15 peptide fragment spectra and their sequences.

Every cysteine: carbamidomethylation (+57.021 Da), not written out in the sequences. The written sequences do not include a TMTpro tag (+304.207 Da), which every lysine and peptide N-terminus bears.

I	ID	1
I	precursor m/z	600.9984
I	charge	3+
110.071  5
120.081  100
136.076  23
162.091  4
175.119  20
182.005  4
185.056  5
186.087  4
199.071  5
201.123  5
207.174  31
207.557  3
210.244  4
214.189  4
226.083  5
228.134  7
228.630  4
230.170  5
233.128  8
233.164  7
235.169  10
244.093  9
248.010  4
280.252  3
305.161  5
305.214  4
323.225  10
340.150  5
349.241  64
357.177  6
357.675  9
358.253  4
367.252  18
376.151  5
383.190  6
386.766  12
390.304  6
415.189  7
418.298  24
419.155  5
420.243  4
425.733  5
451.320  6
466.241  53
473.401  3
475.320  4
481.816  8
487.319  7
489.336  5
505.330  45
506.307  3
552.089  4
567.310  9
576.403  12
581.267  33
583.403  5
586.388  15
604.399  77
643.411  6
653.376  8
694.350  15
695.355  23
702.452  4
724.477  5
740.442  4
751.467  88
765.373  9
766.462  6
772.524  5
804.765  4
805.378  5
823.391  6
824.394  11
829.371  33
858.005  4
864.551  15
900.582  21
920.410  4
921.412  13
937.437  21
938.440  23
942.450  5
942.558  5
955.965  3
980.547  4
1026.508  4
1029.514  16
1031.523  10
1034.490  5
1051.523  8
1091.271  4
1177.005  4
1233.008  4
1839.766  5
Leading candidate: ISVFINELDSGFR
P(correct): 99%
Could also be: n/a
Mods: only the fixed ones; Species: Python bivittatus
Matched peaks: 120.08 immonium F; 175.12 y1; 226.08 int. NE-H2O; 228.13 int. IN; 244.09 int. NE; 305.16 y2-NH3; 305.21 whole tag; 357.18 int. INE; 390.30 a1; 418.30 b1; 466.24 y4; 487.32 b2-H2O; 505.33 b2; 576.40 a3; 581.27 y5; 586.39 b3-H2O; 604.40 b3; 694.35 y6; 751.47 b4; 805.38 y7-H2O; 823.39 y7; 864.55 b5; 920.41 y8-NH3; 937.44 y8; 938.44 y8+i

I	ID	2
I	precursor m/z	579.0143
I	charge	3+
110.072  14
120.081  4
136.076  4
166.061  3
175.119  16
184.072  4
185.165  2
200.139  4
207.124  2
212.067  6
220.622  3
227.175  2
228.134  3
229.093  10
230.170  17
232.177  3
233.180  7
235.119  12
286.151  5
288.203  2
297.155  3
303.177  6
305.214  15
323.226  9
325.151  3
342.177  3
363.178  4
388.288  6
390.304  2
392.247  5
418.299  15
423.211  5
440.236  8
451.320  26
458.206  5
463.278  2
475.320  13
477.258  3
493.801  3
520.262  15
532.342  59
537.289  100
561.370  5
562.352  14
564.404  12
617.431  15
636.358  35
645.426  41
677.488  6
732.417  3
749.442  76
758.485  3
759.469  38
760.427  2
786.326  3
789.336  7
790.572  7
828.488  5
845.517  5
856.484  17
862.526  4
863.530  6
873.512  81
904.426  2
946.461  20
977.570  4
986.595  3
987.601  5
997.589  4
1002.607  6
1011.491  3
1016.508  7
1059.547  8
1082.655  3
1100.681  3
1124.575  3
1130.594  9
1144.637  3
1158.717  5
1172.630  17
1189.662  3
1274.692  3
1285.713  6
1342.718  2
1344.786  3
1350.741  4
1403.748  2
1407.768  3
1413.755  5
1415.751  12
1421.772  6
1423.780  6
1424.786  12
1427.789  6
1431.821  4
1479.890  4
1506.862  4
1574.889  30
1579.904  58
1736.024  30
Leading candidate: LGGINNILVPHQR
P(correct): 99%
Could also be: n/a
Mods: only the fixed ones
Matched peaks: 110.07 immonium H; 175.12 y1; 200.14 int. IN-CO; 207.12 int. PH-CO; 220.62 y3^2; 227.18 int. IL; 228.13 int. IN; 229.09 int. NN; 235.12 int. PH; 286.15 y2-NH3; 303.18 y2; 305.21 whole tag; 342.18 int. INN; 363.18 int. PHQ; 390.30 a1; 418.30 b1; 423.21 y3-NH3; 440.24 y3; 475.32 b2; 520.26 y4-NH3; 532.34 b3; 537.29 y4; 617.43 a4; 636.36 y5; 645.43 b4; 732.42 y6-NH3; 749.44 y6; 759.47 b5; 845.52 a6; 856.48 b6-NH3; 862.53 y7; 873.51 b6; 986.60 b7; 1082.66 b8-NH3

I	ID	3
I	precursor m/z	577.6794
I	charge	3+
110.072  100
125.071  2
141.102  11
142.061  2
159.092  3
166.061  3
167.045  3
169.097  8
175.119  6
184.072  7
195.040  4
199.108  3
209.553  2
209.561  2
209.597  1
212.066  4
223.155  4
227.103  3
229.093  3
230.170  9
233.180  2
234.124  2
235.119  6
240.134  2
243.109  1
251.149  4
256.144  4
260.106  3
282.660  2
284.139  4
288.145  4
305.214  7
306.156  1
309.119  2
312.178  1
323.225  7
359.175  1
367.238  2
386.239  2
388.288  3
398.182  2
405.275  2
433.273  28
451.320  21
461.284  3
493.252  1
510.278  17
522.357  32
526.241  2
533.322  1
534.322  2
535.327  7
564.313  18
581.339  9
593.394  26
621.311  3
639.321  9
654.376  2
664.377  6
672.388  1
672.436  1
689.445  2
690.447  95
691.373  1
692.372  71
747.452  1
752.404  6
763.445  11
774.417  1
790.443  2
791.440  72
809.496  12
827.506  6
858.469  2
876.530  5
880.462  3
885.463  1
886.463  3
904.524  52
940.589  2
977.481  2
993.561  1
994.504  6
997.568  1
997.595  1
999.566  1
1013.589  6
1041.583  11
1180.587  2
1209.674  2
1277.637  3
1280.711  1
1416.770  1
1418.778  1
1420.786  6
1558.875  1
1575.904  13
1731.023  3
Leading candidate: QMQVLHPAAK
P(correct): 99%
Could also be: n/a
Mods: only the fixed ones; Species: Python bivittatus
Matched peaks: 110.07 immonium H; 141.10 int. PA-CO; 169.10 int. PA; 223.16 int. LH-CO; 235.12 int. HP; 240.13 int. PAA; 251.15 int. LH; 260.11 int. MQ; 305.21 whole tag; 306.16 int. HPA; 359.18 int. MQV; 405.28 a1; 433.27 b1; 451.32 y1; 522.36 y2; 564.31 b2; 593.39 y3; 664.38 a3; 672.44 y4-H2O; 690.45 y4; 692.37 b3; 763.45 a4; 774.42 b4-NH3; 791.44 b4; 827.51 y5; 876.53 a5; 904.52 b5; 940.59 y6; 1013.59 a6; 1041.58 b6; 1209.67 b8; 1280.71 b9; 1731.02 parent

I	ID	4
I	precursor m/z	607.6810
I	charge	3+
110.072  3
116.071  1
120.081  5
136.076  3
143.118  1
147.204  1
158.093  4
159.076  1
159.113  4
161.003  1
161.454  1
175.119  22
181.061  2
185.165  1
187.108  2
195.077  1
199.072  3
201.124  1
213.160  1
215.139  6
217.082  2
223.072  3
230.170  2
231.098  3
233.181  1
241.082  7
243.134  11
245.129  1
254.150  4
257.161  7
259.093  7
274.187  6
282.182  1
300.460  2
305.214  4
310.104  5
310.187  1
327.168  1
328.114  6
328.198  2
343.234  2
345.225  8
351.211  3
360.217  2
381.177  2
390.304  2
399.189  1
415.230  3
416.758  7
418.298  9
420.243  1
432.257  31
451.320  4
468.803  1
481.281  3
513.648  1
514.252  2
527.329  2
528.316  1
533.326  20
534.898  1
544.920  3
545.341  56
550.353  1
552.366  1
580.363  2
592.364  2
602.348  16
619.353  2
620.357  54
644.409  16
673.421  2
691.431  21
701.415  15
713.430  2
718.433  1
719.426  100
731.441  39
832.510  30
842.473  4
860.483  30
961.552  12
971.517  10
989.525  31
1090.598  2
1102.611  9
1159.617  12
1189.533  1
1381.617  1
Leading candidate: IDSVIEESVLSAVR
P(correct): 99%
Could also be: n/a
Mods: only the fixed ones; Species: Python bivittatus
Matched peaks: 158.09 y1-NH3; 159.08 int. SA; 159.11 int. SV-CO; 175.12 y1; 185.17 int. VI-CO; 187.11 int. SV; 199.07 int. ES-H2O; 201.12 int. LS; 213.16 int. VI; 215.14 int. IE-CO; 217.08 int. ES; 231.10 int. EE-CO; 241.08 int. EE-H2O; 243.13 int. IE; 257.16 y2-NH3; 259.09 int. EE; 274.19 y2; 305.21 whole tag; 328.20 y3-NH3; 345.23 y3; 390.30 a1; 415.23 y4-NH3; 418.30 b1; 432.26 y4; 527.33 y5-H2O; 528.32 y5-NH3; 533.33 b2; 545.34 y5; 592.36 a3; 602.35 b3-H2O; 620.36 b3; 644.41 y6; 691.43 a4; 701.42 b4-H2O; 713.43 y7-H2O; 719.43 b4; 731.44 y7; 832.51 b5; 842.47 y8-H2O; 860.48 y8; 961.55 b6; 971.52 y9-H2O; 989.53 y9; 1090.60 b7; 1102.61 y10; 1159.62 b8-H2O

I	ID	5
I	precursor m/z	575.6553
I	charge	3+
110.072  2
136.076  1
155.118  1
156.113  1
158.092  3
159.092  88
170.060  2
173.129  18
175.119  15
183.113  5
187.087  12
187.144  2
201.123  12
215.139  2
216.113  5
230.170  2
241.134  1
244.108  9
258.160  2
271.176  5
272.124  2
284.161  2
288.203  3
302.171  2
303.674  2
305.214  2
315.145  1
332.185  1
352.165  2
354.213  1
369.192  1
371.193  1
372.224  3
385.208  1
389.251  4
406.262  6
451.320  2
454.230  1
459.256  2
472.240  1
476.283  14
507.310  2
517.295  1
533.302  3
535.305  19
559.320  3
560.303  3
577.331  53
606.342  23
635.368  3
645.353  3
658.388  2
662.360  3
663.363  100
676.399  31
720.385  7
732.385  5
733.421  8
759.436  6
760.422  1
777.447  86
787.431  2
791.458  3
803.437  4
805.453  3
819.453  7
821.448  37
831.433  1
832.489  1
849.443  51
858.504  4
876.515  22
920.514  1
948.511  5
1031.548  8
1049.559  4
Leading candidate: TEAGWVTVTSTLR
P(correct): 99%
Could also be: n/a
Mods: only the fixed ones; Species: Python bivittatus
Matched peaks: 158.09 y1-NH3; 159.09 immonium W; 173.13 int. VT-CO; 175.12 y1; 183.11 int. VT-H2O; 187.14 int. TL-CO; 201.12 int. VT; 215.14 int. TL; 216.11 int. GW-CO; 244.11 int. GW; 271.18 y2-NH3; 284.16 int. TVT-H2O; 288.20 y2; 302.17 int. TVT; 305.21 whole tag; 315.15 int. AGW; 372.22 y3-NH3; 389.25 y3; 406.26 b1; 459.26 y4-NH3; 476.28 y4; 507.31 a2; 517.30 b2-H2O; 535.31 b2; 559.32 y5-H2O; 577.33 y5; 606.34 b3; 635.37 a4; 645.35 b4-H2O; 658.39 y6-H2O; 663.36 b4; 676.40 y6; 759.44 y7-H2O; 760.42 y7-NH3; 777.45 y7; 821.45 a5; 831.43 b5-H2O; 849.44 b5; 858.50 y8-H2O; 876.52 y8; 920.51 a6; 948.51 b6; 1031.55 b7-H2O; 1049.56 b7

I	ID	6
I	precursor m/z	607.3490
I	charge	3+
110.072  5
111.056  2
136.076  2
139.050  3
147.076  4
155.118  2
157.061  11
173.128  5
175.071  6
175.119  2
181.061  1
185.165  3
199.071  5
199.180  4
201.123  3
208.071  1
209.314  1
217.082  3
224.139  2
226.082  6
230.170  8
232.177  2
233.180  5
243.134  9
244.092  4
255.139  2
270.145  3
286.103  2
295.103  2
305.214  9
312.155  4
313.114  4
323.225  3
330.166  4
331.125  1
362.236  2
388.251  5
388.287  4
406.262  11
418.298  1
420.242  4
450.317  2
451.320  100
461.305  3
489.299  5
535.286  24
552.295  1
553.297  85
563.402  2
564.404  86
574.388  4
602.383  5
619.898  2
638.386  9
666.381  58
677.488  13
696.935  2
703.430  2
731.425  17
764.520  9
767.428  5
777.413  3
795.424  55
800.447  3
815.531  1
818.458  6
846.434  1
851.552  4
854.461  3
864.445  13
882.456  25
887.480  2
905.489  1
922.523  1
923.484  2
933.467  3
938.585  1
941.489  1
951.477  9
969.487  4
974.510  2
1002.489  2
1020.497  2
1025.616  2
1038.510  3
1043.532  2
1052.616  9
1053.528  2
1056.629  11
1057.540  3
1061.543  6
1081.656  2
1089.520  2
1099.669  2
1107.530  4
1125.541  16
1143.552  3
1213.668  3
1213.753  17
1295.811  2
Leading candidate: TM[Oxidation]LESSSSLIK
P(correct): 99%
Could also be: n/a
Mods: oxidation on M2; Species: Python bivittatus
Matched peaks: 147.08 int. SS-CO; 157.06 int. SS-H2O; 173.13 int. SL-CO; 175.07 int. SS; 199.07 int. ES-H2O; 201.12 int. SL; 217.08 int. ES; 243.13 int. LE; 305.21 whole tag; 312.16 int. LES-H2O; 330.17 int. LES; 406.26 b1; 451.32 y1; 489.30 b2-CH4SO; 535.29 b2-H2O; 553.30 b2; 564.40 y2; 602.38 b3-CH4SO; 638.39 a3; 666.38 b3; 677.49 y3; 731.43 b4-CH4SO; 764.52 y4; 767.43 a4; 777.41 b4-H2O; 795.42 b4; 818.46 b5-CH4SO; 851.55 y5; 854.46 a5; 864.45 b5-H2O; 882.46 b5; 905.49 b6-CH4SO; 938.59 y6; 941.49 a6; 951.48 b6-H2O; 969.49 b6; 1025.62 y7; 1038.51 b7-H2O; 1125.54 b8-H2O; 1143.55 b8

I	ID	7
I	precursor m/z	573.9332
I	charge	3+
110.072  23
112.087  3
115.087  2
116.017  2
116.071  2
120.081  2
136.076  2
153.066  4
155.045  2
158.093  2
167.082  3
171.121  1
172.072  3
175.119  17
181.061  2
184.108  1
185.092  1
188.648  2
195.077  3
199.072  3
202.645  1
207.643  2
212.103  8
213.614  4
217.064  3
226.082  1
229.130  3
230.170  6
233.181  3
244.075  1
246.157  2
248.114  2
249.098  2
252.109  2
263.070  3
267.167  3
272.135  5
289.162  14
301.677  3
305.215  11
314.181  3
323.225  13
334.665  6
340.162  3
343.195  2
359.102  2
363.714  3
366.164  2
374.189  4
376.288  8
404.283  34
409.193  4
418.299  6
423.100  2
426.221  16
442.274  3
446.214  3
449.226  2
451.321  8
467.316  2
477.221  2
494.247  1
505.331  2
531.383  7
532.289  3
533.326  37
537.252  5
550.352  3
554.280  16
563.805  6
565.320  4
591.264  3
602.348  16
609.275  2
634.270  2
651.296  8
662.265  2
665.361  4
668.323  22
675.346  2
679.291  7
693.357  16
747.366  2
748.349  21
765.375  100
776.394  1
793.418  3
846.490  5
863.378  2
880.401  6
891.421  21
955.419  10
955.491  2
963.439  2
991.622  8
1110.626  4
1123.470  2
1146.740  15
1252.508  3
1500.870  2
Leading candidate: VECM[Oxidation]DPNQHNR
P(correct): 99%
Could also be: n/a
Mods: oxidation on M4; Species: Python bivittatus
Matched peaks: 110.07 immonium H; 112.09 immonium R-NH3; 158.09 y1-NH3; 175.12 y1; 184.11 int. PN-CO; 212.10 int. PN; 213.61 y3^2; 252.11 int. HN; 263.07 int. M[Oxidation]D; 272.14 y2-NH3; 289.16 y2; 305.22 whole tag; 334.67 y5^2; 340.16 int. PNQ; 376.29 a1; 404.28 b1; 409.19 y3-NH3; 423.10 int. CM[Oxidation]D; 426.22 y3; 477.22 int. PNQH; 505.33 a2; 533.33 b2; 537.25 y4-NH3; 554.28 y4; 591.26 int. PNQHN; 651.30 y5-NH3; 665.36 a3; 668.32 y5; 675.35 b3-H2O; 693.36 b3; 748.35 y6-NH3; 765.38 y6; 776.39 b4-CH4SO; 863.38 y7-NH3; 880.40 y7; 891.42 b5-CH4SO; 955.42 b5; 963.44 y8-CH4SO; 1123.47 y9-CH4SO; 1252.51 y10-CH4SO

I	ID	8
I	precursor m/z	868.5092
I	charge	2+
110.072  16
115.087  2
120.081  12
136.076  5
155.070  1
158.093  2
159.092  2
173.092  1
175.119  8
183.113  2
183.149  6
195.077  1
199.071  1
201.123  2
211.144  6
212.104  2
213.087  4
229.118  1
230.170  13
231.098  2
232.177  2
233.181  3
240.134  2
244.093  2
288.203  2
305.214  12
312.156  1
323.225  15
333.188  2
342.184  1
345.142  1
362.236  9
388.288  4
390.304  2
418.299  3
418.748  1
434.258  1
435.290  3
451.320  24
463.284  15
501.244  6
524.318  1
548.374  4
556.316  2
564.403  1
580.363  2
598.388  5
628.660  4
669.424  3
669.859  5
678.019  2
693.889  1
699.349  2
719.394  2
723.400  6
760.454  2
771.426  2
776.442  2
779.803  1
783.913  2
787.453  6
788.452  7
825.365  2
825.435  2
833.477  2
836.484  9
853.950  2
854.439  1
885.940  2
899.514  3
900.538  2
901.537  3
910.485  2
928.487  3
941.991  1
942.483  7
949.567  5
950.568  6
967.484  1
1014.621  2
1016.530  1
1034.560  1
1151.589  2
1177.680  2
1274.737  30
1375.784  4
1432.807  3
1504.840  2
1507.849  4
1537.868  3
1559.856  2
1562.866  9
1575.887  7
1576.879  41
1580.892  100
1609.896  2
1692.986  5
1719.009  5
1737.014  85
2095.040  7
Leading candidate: GTPYLLPLMLTGR
P(correct): 90%
Could also be: n/a
Mods: only the fixed ones; Species: Python bivittatus
Matched peaks: 136.08 immonium Y; 158.09 y1-NH3; 175.12 y1; 305.21 whole tag; 333.19 y3; 362.24 b1; 435.29 a2; 463.28 b2; 723.40 b4; 787.45 y7; 836.48 b5; 900.54 y8; 949.57 b6; 950.57 b6+i

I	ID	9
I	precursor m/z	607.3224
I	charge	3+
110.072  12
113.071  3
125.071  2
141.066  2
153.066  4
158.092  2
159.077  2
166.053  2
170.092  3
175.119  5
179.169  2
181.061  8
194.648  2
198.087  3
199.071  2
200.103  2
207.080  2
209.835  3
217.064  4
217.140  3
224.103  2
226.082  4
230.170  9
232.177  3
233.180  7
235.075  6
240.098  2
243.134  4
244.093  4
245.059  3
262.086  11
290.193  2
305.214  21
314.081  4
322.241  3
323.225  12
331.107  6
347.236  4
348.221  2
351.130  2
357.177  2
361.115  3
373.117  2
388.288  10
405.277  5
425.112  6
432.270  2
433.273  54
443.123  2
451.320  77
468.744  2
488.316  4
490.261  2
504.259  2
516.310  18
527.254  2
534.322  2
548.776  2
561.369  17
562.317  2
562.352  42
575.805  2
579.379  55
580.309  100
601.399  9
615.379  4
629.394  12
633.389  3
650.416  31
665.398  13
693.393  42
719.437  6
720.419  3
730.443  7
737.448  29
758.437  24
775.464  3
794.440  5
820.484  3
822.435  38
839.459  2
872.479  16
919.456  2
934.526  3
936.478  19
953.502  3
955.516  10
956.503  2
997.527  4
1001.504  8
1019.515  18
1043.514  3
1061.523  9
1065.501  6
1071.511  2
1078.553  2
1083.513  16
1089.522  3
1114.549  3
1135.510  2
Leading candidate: QM[Oxidation]LENM[Oxidation]SAQK
P(correct): 99%
Could also be: n/a
Mods: oxidation on M2 and oxidation on M6; Species: Python bivittatus
Matched peaks: 141.07 int. SA-H2O; 159.08 int. SA; 200.10 int. AQ; 207.08 int. M[Oxidation]S-CO; 217.06 int. M[Oxidation]S-H2O; 226.08 int. EN-H2O; 235.08 int. M[Oxidation]S; 243.13 int. LE; 244.09 int. EN; 262.09 int. NM[Oxidation]; 290.19 y2^2; 305.21 whole tag; 357.18 int. LEN; 405.28 a1; 433.27 b1; 451.32 y1; 516.31 b2-CH4SO; 561.37 y2-H2O; 562.35 y2-NH3; 579.38 y2; 580.31 b2; 629.39 b3-CH4SO; 633.39 y3-NH3; 650.42 y3; 665.40 a3; 693.39 b3; 719.44 y4-H2O; 720.42 y4-NH3; 737.45 y4; 758.44 b4-CH4SO; 794.44 a4; 820.48 y5-CH4SO; 822.44 b4; 872.48 b5-CH4SO; 919.46 b5-NH3; 934.53 y6-CH4SO; 936.48 b5; 1019.52 b6-CH4SO; 1065.50 b6-H2O; 1083.51 b6

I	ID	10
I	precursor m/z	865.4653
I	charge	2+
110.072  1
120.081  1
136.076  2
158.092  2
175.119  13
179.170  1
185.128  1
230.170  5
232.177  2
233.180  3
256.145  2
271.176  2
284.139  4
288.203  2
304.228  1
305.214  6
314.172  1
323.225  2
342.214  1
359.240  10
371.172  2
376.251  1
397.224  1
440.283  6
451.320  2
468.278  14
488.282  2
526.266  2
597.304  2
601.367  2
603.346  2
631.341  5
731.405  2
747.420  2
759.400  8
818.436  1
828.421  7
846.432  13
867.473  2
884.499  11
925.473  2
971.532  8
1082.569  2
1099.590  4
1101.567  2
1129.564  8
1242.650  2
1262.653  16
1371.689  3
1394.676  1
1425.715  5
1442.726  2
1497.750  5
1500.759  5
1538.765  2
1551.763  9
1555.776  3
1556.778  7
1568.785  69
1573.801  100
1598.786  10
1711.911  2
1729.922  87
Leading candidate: YYQSPWIEAIR
P(correct): 99%
Could also be: n/a
Mods: only the fixed ones; Species: Python bivittatus
Matched peaks: 136.08 immonium Y; 158.09 y1-NH3; 175.12 y1; 271.18 y2-NH3; 288.20 y2; 305.21 whole tag; 314.17 int. IEA; 342.21 y3-NH3; 359.24 y3; 371.17 int. SPW; 397.22 int. PWI; 440.28 a1; 468.28 b1; 488.28 y4; 526.27 int. PWIE; 597.30 int. PWIEA; 601.37 y5; 603.35 a2; 631.34 b2; 731.41 a3; 759.40 b3; 818.44 a4; 828.42 b4-H2O; 846.43 b4; 867.47 y7-NH3; 884.50 y7; 925.47 b5-H2O; 971.53 y8; 1082.57 y9-NH3; 1099.59 y9; 1101.57 a6; 1129.56 b6; 1242.65 b7; 1262.65 y10; 1371.69 b8; 1442.73 b9; 1729.92 parent

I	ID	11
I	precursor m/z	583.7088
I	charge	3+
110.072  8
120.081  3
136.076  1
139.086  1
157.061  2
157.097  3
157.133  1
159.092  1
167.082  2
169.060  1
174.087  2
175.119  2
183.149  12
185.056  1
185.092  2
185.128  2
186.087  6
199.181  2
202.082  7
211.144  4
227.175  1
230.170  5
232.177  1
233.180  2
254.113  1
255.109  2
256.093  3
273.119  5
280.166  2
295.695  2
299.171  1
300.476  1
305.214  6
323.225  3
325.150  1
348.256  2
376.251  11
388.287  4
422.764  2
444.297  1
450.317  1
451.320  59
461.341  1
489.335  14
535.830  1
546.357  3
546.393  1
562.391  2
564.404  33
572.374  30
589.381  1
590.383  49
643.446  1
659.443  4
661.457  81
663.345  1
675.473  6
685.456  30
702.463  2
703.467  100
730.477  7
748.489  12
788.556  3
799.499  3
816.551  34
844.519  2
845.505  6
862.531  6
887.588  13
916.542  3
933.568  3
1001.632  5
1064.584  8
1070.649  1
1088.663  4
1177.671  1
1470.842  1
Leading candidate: ALTLIANSPLK
P(correct): 99%
Could also be: n/a
Mods: only the fixed ones; Species: Python bivittatus
Matched peaks: 157.10 int. SP-CO; 157.13 int. IA-CO; 167.08 int. SP-H2O; 174.09 int. NS-CO; 183.15 int. PL-CO; 185.09 int. SP; 185.13 int. IA; 186.09 int. AN; 199.18 int. LI-CO; 202.08 int. NS; 211.14 int. PL; 227.18 int. LI; 255.11 int. ANS-H2O; 273.12 int. ANS; 299.17 int. IAN; 305.21 whole tag; 348.26 a1; 376.25 b1; 422.76 y5-H2O^2; 451.32 y1; 461.34 a2; 489.34 b2; 546.39 y2-H2O; 562.39 a3; 564.40 y2; 572.37 b3-H2O; 590.38 b3; 643.45 y3-H2O; 661.46 y3; 675.47 a4; 685.46 b4-H2O; 703.47 b4; 730.48 y4-H2O; 748.49 y4; 788.56 a5; 816.55 b5; 844.52 y5-H2O; 845.51 y5-NH3; 862.53 y5; 887.59 b6; 916.54 y6-NH3; 933.57 y6; 1001.63 b7; 1070.65 b8-H2O; 1088.66 b8

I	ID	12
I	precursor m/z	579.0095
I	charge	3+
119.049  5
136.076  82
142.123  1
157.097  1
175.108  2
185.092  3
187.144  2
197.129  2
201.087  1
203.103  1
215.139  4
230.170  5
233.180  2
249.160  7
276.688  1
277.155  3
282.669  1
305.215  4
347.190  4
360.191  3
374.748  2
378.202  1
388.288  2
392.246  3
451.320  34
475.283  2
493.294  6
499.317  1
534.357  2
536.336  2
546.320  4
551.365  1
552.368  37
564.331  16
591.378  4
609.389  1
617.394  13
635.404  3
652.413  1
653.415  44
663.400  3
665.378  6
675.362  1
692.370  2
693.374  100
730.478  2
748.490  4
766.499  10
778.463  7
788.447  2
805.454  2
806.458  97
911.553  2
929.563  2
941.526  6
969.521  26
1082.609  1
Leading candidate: STAELYLTTK
P(correct): 99%
Could also be: n/a
Mods: only the fixed ones; Species: Python bivittatus
Matched peaks: 136.08 immonium Y; 175.11 int. TT-CO; 185.09 int. TT-H2O; 187.14 int. LT-CO; 197.13 int. LT-H2O; 201.09 int. AE; 203.10 int. TT; 215.14 int. LT; 249.16 int. LY-CO; 276.69 y2^2; 277.16 int. LY; 305.22 whole tag; 360.19 int. YLT-H2O; 374.75 y4-H2O^2; 378.20 int. YLT; 392.25 b1; 451.32 y1; 475.28 b2-H2O; 493.29 b2; 534.36 y2-H2O; 536.34 a3; 546.32 b3-H2O; 552.37 y2; 564.33 b3; 635.40 y3-H2O; 653.42 y3; 665.38 a4; 675.36 b4-H2O; 693.37 b4; 748.49 y4-H2O; 766.50 y4; 778.46 a5; 788.45 b5-H2O; 806.46 b5; 911.55 y5-H2O; 929.56 y5; 941.53 a6; 969.52 b6; 1082.61 b7

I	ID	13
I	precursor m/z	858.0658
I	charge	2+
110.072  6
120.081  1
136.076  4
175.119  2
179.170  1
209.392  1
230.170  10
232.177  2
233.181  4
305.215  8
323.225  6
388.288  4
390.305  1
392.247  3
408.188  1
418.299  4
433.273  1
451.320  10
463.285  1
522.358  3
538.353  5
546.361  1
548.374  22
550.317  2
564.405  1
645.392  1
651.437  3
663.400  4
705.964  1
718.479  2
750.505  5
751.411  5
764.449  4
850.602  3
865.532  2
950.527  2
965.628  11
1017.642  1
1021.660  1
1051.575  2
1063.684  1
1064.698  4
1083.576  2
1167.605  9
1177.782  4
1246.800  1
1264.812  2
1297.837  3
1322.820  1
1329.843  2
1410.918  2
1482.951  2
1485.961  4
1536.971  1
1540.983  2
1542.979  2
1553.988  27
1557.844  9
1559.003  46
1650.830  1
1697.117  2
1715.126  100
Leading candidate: LKDVLSK
P(correct): 99%
Could also be: n/a
Mods: only the fixed ones
Matched peaks: 305.22 whole tag; 390.31 a1; 418.30 b1; 433.27 y5^2; 451.32 y1; 538.35 y2; 651.44 y3; 750.51 y4; 850.60 b2; 865.53 y5; 965.63 b3; 1064.70 b4; 1177.78 b5; 1246.80 b6-H2O; 1264.81 b6; 1297.84 y6; 1715.13 parent

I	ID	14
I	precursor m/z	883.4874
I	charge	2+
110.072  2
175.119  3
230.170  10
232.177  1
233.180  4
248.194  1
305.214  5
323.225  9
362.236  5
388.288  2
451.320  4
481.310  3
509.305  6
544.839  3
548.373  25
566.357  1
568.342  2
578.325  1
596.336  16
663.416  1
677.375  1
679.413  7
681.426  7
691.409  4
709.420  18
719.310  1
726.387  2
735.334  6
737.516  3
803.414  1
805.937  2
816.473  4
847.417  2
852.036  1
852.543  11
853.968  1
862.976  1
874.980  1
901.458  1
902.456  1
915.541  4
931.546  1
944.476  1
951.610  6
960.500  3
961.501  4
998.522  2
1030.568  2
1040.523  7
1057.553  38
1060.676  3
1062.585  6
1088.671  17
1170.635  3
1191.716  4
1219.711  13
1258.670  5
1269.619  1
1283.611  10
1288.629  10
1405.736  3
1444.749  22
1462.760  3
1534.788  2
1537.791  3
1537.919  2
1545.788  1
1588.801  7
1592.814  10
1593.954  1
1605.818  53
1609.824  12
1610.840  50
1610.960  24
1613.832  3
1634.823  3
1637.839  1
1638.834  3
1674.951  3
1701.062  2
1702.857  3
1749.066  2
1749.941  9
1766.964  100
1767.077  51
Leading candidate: GFSILDPTRWNR
P(correct): 98%
Could also be: n/a
Mods: only the fixed ones; Species: Python bivittatus
Matched peaks: 175.12 y1; 305.21 whole tag; 362.24 b1; 481.31 a2; 509.31 b2; 568.34 a3; 578.33 b3-H2O; 596.34 b3; 681.43 a4; 691.41 b4-H2O; 709.42 b4; 874.98 parent-NH3^2; 944.48 y7; 1040.52 y8-NH3; 1057.55 y8; 1170.64 y9

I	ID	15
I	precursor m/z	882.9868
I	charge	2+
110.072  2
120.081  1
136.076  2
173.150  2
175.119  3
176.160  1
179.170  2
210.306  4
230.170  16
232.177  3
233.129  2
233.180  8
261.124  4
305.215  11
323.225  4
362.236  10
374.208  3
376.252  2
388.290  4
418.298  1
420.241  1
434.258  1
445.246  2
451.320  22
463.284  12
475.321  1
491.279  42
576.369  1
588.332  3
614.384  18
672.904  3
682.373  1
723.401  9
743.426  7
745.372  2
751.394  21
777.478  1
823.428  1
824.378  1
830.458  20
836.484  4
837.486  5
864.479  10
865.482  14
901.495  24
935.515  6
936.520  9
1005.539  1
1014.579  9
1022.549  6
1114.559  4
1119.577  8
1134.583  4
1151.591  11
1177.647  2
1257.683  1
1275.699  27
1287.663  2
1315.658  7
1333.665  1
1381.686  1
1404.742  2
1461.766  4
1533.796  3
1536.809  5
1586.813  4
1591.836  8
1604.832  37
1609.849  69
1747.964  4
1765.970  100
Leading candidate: GEPYIASEYK
P(correct): 99%
Could also be: n/a
Mods: only the fixed ones; Species: Python bivittatus
Matched peaks: 136.08 immonium Y; 305.22 whole tag; 362.24 b1; 374.21 int. PYI; 445.25 int. PYIA; 451.32 y1; 463.28 a2; 491.28 b2; 588.33 b3; 614.38 y2; 723.40 a4; 743.43 y3; 751.39 b4; 830.46 y4; 836.48 a5; 864.48 b5; 901.50 y5; 935.52 b6; 1014.58 y6; 1022.55 b7; 1151.59 b8; 1177.65 y7

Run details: The origin of the sample is Python bivittatus. Proteins were subjected to digestion with trypsin. The data come from Q Exactive HF-X. Fragment peaks have been charge-reduced to 1+ wherever their charge could be determined.